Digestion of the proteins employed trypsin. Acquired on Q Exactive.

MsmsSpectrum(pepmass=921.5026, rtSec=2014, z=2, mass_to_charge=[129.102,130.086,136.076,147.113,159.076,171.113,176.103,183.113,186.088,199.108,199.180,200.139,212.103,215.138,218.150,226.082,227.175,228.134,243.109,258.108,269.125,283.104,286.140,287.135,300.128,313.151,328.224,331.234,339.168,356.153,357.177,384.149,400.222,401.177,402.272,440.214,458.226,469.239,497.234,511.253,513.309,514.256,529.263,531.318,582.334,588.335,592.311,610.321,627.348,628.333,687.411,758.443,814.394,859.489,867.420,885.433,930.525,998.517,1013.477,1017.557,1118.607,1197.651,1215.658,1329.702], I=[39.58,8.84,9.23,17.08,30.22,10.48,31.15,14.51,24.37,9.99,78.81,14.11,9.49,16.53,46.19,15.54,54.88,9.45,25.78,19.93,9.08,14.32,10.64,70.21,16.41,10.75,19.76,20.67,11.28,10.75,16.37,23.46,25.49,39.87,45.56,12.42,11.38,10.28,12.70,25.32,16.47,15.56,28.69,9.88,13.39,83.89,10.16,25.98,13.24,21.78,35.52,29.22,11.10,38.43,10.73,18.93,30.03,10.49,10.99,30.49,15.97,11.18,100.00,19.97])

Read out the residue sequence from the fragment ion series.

For the precursor at m/z 921.5026 in charge state 2+, the neutral mass is 1840.991 Da.

y-ion ladder, read starting at the C-terminus, from H2O plus a proton (19.018):
y1 147.113: +128.095 = K
y2 218.150: +71.037 = A
y3 331.234: +113.084 = L/I
y4 402.272: +71.038 = A
y5 531.318: +129.046 = E
y6 588.335: +57.017 = G
y8 758.443: +170.108 = a gap that fits A + V, or G + L/I (order open)
y9 859.489: +101.046 = T
y10 930.525: +71.036 = A
y11 1017.557: +87.032 = S
y12 1118.607: +101.050 = T
y13 1215.658: +97.051 = P
y14 1329.702: +114.044 = N
MH+ minus the last y ion: 512.30 = an open gap

b series, N-terminal residue first, counted from a proton (1.007):
b2 227.175: +226.168 = a mass that would fit L/I + L/I
b3 328.224: +101.049 = T
b 627.348: +299.124 = an open gap

Given the precursor mass, the b ion at 328.224 and the y ion at 1329.702 break bonds that are 185.08 apart: a gap that fits A + N, or G + Q (order open)

What the steps support is [226.168]T[185.08]NPTSAT[170.108]GEALAK; they leave the rest open. Each L may be isoleucine.

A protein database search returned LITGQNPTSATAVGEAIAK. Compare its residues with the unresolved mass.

The gap of 226.168 is LI, calculated 226.168.
The gap of 185.08 is GQ, calculated 185.080.
The gap of 170.108 is AV, calculated 170.106.
Whole peptide: calculated 1840.989 Da, measured 1840.991.

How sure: 99%
Fragment matches: 129.10 -> y(1)-H2O | 130.09 -> y(1)-NH3 | 147.11 -> y(1) | 159.08 -> int. TG | 171.11 -> int. AV | 186.09 -> int. GQ | 199.11 -> int. PT | 199.18 -> a(2) | 200.14 -> y(2)-H2O | 212.10 -> int. NP | 215.14 -> int. IT | 218.15 -> y(2) | 227.18 -> b(2) | 228.13 -> int. AVG | 243.11 -> int. QN | 258.11 -> int. GEA | 269.13 -> int. TGQ-H2O | 286.14 -> int. PTS | 287.14 -> int. TGQ | 300.13 -> int. GQN | 313.15 -> int. NPT | 328.22 -> b(3) | 331.23 -> y(3) | 357.18 -> int. PTSA | 400.22 -> int. ITGQ | 401.18 -> int. TGQN | 402.27 -> y(4) | 458.23 -> int. PTSAT | 529.26 -> int. PTSATA | 531.32 -> y(5) | 588.34 -> y(6) | 610.32 -> b(6)-NH3 | 627.35 -> b(6) | 758.44 -> y(8) | 859.49 -> y(9) | 930.53 -> y(10) | 1017.56 -> y(11) | 1118.61 -> y(12) | 1197.65 -> y(13)-H2O | 1215.66 -> y(13) | 1329.70 -> y(14)